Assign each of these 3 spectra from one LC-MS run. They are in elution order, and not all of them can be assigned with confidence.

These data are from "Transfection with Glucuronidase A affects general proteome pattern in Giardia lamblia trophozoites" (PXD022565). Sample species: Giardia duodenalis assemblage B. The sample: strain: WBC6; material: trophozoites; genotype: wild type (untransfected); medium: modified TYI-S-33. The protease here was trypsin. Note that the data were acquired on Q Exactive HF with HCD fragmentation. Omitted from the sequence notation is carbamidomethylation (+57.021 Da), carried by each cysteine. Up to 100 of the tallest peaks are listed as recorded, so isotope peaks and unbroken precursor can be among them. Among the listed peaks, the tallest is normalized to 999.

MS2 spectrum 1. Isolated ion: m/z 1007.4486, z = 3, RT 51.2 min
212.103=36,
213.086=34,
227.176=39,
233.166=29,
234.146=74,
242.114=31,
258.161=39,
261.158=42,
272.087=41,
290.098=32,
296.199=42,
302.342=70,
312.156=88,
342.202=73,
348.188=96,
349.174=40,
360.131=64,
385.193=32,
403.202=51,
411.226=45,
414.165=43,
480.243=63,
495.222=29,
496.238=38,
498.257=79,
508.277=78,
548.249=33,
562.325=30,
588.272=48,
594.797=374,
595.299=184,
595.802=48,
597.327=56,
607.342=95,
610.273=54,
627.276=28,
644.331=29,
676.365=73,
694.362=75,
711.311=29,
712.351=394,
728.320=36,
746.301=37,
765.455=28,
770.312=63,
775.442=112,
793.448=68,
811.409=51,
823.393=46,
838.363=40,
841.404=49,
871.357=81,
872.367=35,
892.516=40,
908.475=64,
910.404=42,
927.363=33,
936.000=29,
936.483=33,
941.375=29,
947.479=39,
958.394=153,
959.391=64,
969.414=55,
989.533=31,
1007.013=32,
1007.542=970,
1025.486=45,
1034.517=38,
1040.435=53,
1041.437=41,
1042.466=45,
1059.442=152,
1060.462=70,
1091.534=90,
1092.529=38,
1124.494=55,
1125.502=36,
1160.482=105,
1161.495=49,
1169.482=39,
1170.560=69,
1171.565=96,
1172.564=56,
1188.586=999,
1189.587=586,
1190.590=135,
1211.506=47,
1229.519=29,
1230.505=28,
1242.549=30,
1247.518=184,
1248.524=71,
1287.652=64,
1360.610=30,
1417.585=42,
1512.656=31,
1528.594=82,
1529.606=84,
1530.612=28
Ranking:
* LLDMDSYMAECAQW[+15.9949]VPGSGDVNTISNK picked at isotope +3	likely
* LLDMDSYM[+15.9949]AECAQWVPGSGDVNTISNK picked at isotope +3	long shot
Explained peaks under the best match:
* 227.176 = b2
* 242.114 = int. PGS
* 261.158 = y2
* 342.202 = b3
* 348.188 = y3
* 360.131 = int. CAQ
* 414.165 = int. PGSGD
* 562.325 = y5
* 588.272 = b5
* 594.797 = y12^2
* 595.299 = y12^2 13C
* 595.802 = y12^2 13C2
* 644.331 = y13^2
* 676.365 = y6
* 775.442 = y7
* 838.363 = b7
* 947.479 = y9
* 969.414 = b8
* 1034.517 = y10
* 1040.435 = b9
* 1041.437 = b9 13C
* 1091.534 = y11
* 1092.529 = y11 13C
* 1169.482 = b10
* 1170.560 = y12-H2O
* 1171.565 = y12-NH3
* 1172.564 = y12-NH3 13C
* 1188.586 = y12
* 1189.587 = y12 13C
* 1190.590 = y12 13C2
* 1287.652 = y13
* 1528.594 = b13
* 1529.606 = b13 13C
* 1530.612 = b13 13C2
Likely co-fragmented peptide: GIMTYTNEDVVSSDFLSTTSTCNFDSK, 3+, precursor 1007.11. Ions: y2 234.146, y3 349.174, b4 403.202, y4 496.238, y6 770.312, y7 871.357, b8 910.404, y8 958.394, y9 1059.442, b10 1124.494, y10 1160.482, y11 1247.518, y12 1360.610, b14 1512.656

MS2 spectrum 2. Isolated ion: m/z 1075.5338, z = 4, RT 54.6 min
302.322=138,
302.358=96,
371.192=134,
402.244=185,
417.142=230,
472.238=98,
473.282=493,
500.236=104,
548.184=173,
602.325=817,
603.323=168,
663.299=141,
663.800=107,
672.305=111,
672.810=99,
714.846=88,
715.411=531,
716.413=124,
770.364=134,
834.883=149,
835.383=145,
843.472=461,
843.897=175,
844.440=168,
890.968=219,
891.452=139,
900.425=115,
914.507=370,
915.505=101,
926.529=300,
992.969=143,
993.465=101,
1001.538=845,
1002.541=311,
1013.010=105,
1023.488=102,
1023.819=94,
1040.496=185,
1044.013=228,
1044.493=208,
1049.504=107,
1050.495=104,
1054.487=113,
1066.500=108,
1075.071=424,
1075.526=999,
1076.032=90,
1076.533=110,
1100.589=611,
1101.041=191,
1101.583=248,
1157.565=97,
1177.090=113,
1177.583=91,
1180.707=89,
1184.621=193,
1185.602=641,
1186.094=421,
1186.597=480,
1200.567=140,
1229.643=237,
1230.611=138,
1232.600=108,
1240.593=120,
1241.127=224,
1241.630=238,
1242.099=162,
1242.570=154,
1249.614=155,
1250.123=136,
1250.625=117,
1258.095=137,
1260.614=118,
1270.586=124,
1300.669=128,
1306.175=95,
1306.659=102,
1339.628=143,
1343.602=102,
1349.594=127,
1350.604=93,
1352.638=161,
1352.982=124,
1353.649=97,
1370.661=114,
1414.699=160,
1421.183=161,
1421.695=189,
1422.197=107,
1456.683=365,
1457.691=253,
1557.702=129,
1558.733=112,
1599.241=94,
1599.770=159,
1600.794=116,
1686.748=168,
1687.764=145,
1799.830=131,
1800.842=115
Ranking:
* LQEELDDRENTITELQGLLDDQEGKNAEVSAQIEALNR picked at isotope +2	near certain
Explained peaks:
* 371.192 = b3
* 402.244 = y3
* 472.238 = a4
* 473.282 = y4
* 500.236 = b4
* 602.325 = y5
* 663.299 = b11-H2O^2
* 663.800 = b11-H2O^2 13C
* 672.305 = b11^2
* 672.810 = b11^2 13C
* 715.411 = y6
* 716.413 = y6 13C
* 770.364 = b13-H2O^2
* 834.883 = b14-H2O^2
* 835.383 = b14-H2O^2 13C
* 843.472 = y7
* 843.897 = b14^2
* 900.425 = b15^2
* 914.507 = y8
* 915.505 = y8 13C
* 992.969 = b17^2
* 993.465 = b17^2 13C
* 1001.538 = y9
* 1002.541 = y9 13C
* 1023.488 = b27^3
* 1023.819 = b27^3 13C
* 1040.496 = b18-H2O^2
* 1044.013 = y19^2
* 1049.504 = b18^2
* 1066.500 = b28^3
* 1100.589 = y10
* 1101.583 = y10 13C
* 1177.090 = y22-NH3^2
* 1177.583 = y22-NH3^2 13C
* 1185.602 = y22^2
* 1186.094 = y22^2 13C
* 1186.597 = y22^2 13C2
* 1229.643 = y11
* 1232.600 = b33^3
* 1240.593 = y23-H2O^2
* 1241.127 = y23-NH3^2
* 1241.630 = y23-NH3^2 13C
* 1242.570 = b10
* 1249.614 = y23^2
* 1250.123 = y23^2 13C
* 1250.625 = y23^2 13C2
* 1300.669 = y12
* 1306.175 = y24^2
* 1343.602 = b11
* 1352.638 = y36^3
* 1352.982 = y36^3 13C
* 1370.661 = y25^2
* 1414.699 = y13
* 1421.183 = y26^2
* 1421.695 = y26^2 13C
* 1422.197 = y26^2 13C2
* 1456.683 = b12
* 1457.691 = b12 13C
* 1599.241 = b28^2
* 1686.748 = b14
* 1687.764 = b14 13C
* 1799.830 = b15
* 1800.842 = b15 13C

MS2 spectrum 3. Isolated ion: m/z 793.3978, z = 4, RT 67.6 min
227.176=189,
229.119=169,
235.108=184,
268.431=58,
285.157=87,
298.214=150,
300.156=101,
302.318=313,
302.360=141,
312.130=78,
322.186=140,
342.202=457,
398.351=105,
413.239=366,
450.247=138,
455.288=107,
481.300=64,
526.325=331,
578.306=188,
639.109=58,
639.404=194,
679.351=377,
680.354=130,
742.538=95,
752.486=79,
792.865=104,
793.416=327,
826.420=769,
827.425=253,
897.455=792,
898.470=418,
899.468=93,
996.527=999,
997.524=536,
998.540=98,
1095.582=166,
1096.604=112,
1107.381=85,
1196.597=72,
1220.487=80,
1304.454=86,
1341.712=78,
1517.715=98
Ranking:
* ALLDLLIMCDREDWNNTVVAFTQQFR picked at isotope +2	very likely
Explained peaks:
* 227.176 = int. LL
* 229.119 = int. LD
* 298.214 = b3
* 322.186 = y2
* 342.202 = int. LLD
* 413.239 = b4
* 450.247 = y3
* 455.288 = int. LLDL
* 526.325 = b5
* 578.306 = y4
* 639.404 = b6
* 679.351 = y5
* 680.354 = y5 13C
* 752.486 = b7
* 826.420 = y6
* 827.425 = y6 13C
* 897.455 = y7
* 996.527 = y8
* 997.524 = y8 13C
* 1095.582 = y9